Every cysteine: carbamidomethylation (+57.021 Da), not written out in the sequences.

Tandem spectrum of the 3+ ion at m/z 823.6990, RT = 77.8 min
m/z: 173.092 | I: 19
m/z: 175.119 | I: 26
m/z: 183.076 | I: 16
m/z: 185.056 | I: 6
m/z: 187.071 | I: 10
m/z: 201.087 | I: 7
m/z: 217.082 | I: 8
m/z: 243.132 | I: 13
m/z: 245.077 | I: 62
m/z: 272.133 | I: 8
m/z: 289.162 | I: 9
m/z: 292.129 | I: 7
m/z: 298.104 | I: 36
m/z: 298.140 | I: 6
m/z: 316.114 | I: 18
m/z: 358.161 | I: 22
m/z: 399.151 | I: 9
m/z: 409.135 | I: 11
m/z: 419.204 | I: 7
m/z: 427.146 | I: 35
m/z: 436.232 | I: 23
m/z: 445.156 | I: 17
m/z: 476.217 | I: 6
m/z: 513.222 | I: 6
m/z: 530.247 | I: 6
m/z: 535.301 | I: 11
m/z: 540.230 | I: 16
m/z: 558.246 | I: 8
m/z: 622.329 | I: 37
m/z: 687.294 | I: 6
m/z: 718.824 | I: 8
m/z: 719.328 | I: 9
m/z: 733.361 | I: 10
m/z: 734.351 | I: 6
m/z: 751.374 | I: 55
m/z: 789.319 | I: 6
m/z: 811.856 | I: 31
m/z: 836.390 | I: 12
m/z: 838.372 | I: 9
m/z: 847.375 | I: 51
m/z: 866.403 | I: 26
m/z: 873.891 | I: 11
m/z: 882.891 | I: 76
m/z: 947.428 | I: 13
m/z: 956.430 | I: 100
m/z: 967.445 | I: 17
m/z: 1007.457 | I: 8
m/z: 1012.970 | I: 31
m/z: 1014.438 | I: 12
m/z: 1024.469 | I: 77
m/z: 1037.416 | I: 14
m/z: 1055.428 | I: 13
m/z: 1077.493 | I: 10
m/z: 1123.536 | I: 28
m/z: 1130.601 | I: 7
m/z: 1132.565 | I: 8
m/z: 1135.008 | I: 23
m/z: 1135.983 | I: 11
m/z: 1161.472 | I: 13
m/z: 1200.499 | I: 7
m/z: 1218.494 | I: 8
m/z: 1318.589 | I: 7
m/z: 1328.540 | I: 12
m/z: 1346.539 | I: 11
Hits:
#1 EADELFAAGEYQVGTDESVFNR and a sodium ion in place of a proton (+21.982 Da), position not fixed by the fragments (confidence 90%)
Taxon: Dreissena polymorpha
Measured neutral mass: 2468.075 Da
Assignments:
| m/z | ion |
|---|---|
| 175.119 | y1 +R |
| 289.162 | y2 +N |
| 436.232 | y3 +F |
| 535.301 | y4 +V |
| 622.329 | y5 +S |
| 751.374 | y6 +E |
| 866.403 | y7 +D |
| 967.445 | y8 +T |
| 1024.469 | y9 +G |
| 1123.536 | y10 +V |
| 811.856 | y14^2+ |
| 882.891 | y16^2+ +AA |
| 956.430 | y17^2+ +F |
| 1012.970 | y18^2+ +L |
| 1077.493 | y19^2+ +E |
| 1135.008 | y20^2+ +D |
| 201.087 | b2 +EA |
| 316.114 | b3 +D |
| 445.156 | b4 +E |
| 558.246 | b5 +L |
| 847.375 | b8 +FAA |
| 1055.428 | b10 +GE[+21.9819] |
| 1218.494 | b11 +Y |
| 1346.539 | b12 +Q |
| 272.133 | y2-17 |
| 419.204 | y3-17 |
| 733.361 | y6-18 |
| 734.351 | y6-17 |
| 838.372 | y15-18^2+ |
| 873.891 | y16-18^2+ |
| 947.428 | y17-18^2+ |
| 183.076 | b2-18 |
| 298.104 | b3-18 |
| 427.146 | b4-18 |
| 540.230 | b5-18 |
| 687.294 | b6-18 |
| 1037.416 | b10-18 |
| 1328.540 | b12-18 |
| 173.092 | a2 |
| 530.247 | a5 |
| 187.071 | internal AD |
| 217.082 | internal TD |
| 243.132 | internal EL |
| 245.077 | internal DE |
| 292.129 | internal YQ |
| 358.161 | internal DEL |

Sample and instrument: Sample: Dreissena polymorpha. The protein sample was treated with trypsin for digestion. MS used: Q Exactive HF.